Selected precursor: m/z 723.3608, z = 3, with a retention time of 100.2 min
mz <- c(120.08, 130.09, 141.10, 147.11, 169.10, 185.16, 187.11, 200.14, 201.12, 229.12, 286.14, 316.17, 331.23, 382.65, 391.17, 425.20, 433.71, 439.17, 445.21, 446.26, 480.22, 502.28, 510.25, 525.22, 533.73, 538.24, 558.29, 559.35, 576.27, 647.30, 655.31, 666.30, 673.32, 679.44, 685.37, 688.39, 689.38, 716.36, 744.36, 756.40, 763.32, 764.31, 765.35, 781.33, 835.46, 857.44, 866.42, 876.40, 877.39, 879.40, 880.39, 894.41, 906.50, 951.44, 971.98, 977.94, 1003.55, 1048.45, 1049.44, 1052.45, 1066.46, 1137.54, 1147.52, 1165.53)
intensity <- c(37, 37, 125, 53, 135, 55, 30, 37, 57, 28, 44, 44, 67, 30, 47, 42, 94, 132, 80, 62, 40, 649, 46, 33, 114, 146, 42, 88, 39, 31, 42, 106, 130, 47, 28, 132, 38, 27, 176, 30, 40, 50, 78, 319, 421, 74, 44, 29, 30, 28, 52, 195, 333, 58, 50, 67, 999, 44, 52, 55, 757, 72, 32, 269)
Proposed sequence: WDHVQDIGDVPAFELDAIK
Match confidence: 99%
PTMs: none
Formula: C99H146N24O31
Mass error: +0.9 ppm
Matched intensity: 85%
Stretches of unproven order: W1-H3, A17-I18
Interpreted peaks: 120.08 (imm(F)) | 130.09 (y1-NH3) | 141.10 (internal PA-CO) | 147.11 (y1) | 169.10 (internal PA) | 201.12 (internal DI-CO) | 229.12 (internal DI) | 286.14 (internal DIG) | 316.17 (internal PAF) | 331.23 (y3) | 382.65 (b6-NH3^2) | 391.17 (b6^2) | 439.17 (b3) | 445.21 (internal PAFE) | 446.26 (y4) | 480.22 (internal DHVQ) | 502.28 (y9^2) | 510.25 (a4) | 525.22 (b9-NH3^2) | 533.73 (b9^2) | 538.24 (b4) | 559.35 (y5) | 666.30 (b5) | 673.32 (internal PAFELD) | 685.37 (y13-H2O^2) | 688.39 (y6) | 763.32 (b6-H2O) | 764.31 (b6-NH3) | 781.33 (b6) | 835.46 (y7) | 866.42 (a7) | 876.40 (b7-H2O) | 877.39 (b7-NH3) | 894.41 (b7) | 906.50 (y8) | 951.44 (b8) | 1003.55 (y9) | 1048.45 (b9-H2O) | 1049.44 (b9-NH3) | 1066.46 (b9) | 1137.54 (a10) | 1147.52 (b10-H2O) | 1165.53 (b10)

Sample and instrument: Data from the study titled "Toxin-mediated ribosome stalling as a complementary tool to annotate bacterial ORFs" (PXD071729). In terms of species, the sample is from Mycobacterium tuberculosis H37Rv. Cleavage enzyme: trypsin. MS/MS acquired on Orbitrap Eclipse.